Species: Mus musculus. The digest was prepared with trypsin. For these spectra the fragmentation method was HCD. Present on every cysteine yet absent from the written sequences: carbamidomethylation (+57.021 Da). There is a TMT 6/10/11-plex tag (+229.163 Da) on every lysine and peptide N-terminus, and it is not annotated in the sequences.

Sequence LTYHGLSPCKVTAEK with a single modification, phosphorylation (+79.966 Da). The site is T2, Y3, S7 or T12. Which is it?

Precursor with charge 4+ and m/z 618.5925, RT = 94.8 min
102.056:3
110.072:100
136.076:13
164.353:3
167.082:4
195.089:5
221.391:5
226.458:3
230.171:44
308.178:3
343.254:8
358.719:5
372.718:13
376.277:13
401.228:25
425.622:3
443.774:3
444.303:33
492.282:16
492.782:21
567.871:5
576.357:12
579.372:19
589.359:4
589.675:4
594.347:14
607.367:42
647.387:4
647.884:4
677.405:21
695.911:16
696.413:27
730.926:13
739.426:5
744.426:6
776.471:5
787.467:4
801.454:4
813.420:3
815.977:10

There is a fit between b4²⁺ at 372.718, b5²⁺ at 401.228 and b3 at 607.367 and S7, and none between b4²⁺ at 372.718, b5²⁺ at 401.228 and b3 at 607.367 and Y3. A fit to b5²⁺ at 401.228, b2 at 444.303 and b3 at 607.367 is obtained with S7 and not with T2. When tested against y4 at 677.405, y8²⁺ at 695.911 and y5 at 776.471, the placement at S7 holds and the placement at T12 does not. Modified at S7: LTYHGLS(+79.97)PCKVTAEK.

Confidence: 99%
Ions assigned: imm(H) = 110.07 | whole tag = 230.17 | b3 = 607.37 | b2 = 444.30 | y8²⁺ iso1 = 696.41 | b5²⁺ = 401.23 | y4 = 677.41 | a3 = 579.37 | y8²⁺ = 695.91 | b7-H3PO4²⁺ = 492.28 | imm(Y) = 136.08 | y1 = 376.28 | b4²⁺ = 372.72 | y3 = 576.36 | b1 = 343.25 | b4 = 744.43 | HG internal = 195.09 | y5 = 776.47 | b5 = 801.45 | y7²⁺ iso1 = 647.88 | b3-H2O = 589.36 | y7²⁺ = 647.39 | imm(E) = 102.06